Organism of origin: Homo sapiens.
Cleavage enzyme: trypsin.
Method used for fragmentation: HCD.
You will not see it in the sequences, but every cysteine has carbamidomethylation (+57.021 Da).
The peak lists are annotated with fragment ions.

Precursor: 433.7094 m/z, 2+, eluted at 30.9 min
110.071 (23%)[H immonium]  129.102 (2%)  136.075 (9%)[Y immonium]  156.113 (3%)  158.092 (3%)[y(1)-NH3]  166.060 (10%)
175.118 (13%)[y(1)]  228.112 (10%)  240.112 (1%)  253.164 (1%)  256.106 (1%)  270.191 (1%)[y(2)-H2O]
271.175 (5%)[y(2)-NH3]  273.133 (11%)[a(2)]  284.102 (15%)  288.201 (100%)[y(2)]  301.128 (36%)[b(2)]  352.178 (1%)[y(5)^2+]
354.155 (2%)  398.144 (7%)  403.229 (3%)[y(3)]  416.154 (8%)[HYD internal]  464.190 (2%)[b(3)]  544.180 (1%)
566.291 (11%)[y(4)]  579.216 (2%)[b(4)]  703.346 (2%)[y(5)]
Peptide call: YHYDIR
Confidence: 99%
Alternative assignments: none
Error: -4.6 ppm
Protein: Popeye domain-containing protein 3 (POPDC3, Q9HBV1)
Protein's organism: Homo sapiens
Observed mass: 865.404 Da
Order not fixed by the main ion series: none